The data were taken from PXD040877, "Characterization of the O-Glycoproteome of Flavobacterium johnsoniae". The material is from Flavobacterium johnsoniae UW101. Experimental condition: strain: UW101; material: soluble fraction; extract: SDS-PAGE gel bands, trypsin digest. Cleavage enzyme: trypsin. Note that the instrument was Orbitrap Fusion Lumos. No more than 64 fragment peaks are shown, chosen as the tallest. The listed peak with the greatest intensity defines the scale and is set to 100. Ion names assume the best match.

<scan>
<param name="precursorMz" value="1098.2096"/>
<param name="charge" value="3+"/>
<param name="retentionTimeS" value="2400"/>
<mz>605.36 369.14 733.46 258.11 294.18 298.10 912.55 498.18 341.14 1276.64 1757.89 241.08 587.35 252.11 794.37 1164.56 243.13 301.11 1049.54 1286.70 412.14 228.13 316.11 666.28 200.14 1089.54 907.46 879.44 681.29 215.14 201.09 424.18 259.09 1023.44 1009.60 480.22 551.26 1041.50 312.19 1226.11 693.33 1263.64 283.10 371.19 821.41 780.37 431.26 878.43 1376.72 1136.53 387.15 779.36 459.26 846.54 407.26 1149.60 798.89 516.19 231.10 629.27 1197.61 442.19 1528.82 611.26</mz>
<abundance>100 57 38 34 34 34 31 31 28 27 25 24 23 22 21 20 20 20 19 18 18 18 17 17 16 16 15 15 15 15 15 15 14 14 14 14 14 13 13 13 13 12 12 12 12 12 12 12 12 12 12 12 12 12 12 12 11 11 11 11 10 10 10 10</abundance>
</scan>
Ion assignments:
201.09  int AE
215.14  int LT
228.13  int LGG
231.10  a2
241.08  b2-H2O
243.13  int EL
252.11  int NH
258.11  int EGA
259.09  b2
294.18  y2
298.10  b3-H2O
312.19  int PTL
316.11  b3
369.14  b4-H2O
371.19  int GAEL
387.15  b4
407.26  y3
459.26  int PTLF
498.18  b5-H2O
516.19  b5
587.35  y5-H2O
605.36  y5
611.26  b6-H2O
629.27  b6
733.46  y6
846.54  y7
1009.60  y8
1286.70  y11
1528.82  y13
1757.89  y16
Possible peptides:
#1 EEGAELLTGGDVNHLGGDLEGGYYIKPTLFK 0.90
Modified residues: none; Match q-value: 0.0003; Source protein: Aldehyde dehydrogenase (Fjoh_2967, A5FFM7); Order not shown by the fragments: L7-L15, G16-D18, L19-E20, G21-Y23, P27-T28, F30-K31